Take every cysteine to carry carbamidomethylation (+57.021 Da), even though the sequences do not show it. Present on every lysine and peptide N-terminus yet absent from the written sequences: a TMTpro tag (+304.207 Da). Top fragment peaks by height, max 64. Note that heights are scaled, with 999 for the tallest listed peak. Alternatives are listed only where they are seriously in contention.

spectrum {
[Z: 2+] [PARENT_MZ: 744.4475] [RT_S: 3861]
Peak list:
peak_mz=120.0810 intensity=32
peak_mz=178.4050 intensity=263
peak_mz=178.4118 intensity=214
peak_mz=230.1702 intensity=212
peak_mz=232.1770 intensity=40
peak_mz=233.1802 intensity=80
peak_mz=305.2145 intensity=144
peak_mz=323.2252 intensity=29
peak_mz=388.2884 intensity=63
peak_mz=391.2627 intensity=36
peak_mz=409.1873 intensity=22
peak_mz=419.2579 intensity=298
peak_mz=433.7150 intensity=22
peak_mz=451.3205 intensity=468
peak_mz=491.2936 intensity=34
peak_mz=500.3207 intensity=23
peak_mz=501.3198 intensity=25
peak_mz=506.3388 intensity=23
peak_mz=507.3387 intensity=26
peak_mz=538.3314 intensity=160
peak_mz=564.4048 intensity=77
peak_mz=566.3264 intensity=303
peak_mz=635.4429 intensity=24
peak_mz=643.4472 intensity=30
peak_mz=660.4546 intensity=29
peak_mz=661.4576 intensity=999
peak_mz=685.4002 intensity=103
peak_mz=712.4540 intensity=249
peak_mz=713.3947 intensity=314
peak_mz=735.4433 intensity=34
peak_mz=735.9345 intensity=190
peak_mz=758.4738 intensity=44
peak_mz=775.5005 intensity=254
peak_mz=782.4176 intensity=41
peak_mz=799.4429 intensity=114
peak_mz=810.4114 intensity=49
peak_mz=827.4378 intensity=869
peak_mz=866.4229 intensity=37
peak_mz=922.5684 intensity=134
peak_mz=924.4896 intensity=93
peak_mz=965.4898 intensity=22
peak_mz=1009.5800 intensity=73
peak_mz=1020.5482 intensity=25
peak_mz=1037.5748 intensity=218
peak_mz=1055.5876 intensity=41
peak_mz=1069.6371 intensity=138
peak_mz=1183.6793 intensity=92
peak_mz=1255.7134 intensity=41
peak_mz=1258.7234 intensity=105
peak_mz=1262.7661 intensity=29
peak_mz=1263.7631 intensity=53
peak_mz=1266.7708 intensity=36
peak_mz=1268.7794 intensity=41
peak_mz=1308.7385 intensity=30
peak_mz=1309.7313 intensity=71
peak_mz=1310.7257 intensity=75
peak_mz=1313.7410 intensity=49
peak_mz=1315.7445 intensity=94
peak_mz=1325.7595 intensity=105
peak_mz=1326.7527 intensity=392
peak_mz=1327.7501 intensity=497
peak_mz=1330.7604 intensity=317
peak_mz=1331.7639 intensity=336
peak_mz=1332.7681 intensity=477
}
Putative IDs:
- NFFNPLK: 0.99
Precursor mass error: +0.8 ppm
Share of listed intensity explained: 55%
Cleavages seen: 6 of 6
Species: Homo sapiens
Precursor neutral mass: 1486.880 Da
Order not fixed by the main ion series: none
Ion assignments: y1 = 451.3205; y2 = 564.4048; y3 = 661.4576; y4 = 775.5005; y5 = 922.5684; y6 = 1069.6371; b1 = 419.2579; b2 = 566.3264; b3 = 713.3947; b4 = 827.4378; b5 = 924.4896; b6 = 1037.5748; y3-H2O = 643.4472; y4-NH3 = 758.4738; b4-NH3 = 810.4114; b6-NH3 = 1020.5482; a1 = 391.2627; a2 = 538.3314; a3 = 685.4002; a4 = 799.4429; a6 = 1009.5800; p-H2O++ = 735.4433; p-NH3++ = 735.9345; internal-FFN = 409.1873; imm. F = 120.0810; whole tag = 305.2145

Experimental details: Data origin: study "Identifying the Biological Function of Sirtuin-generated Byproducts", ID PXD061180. organism=Homo sapiens. Enzyme used for proteolysis: trypsin. Precursors were fragmented using HCD; instrument: Orbitrap Fusion Lumos.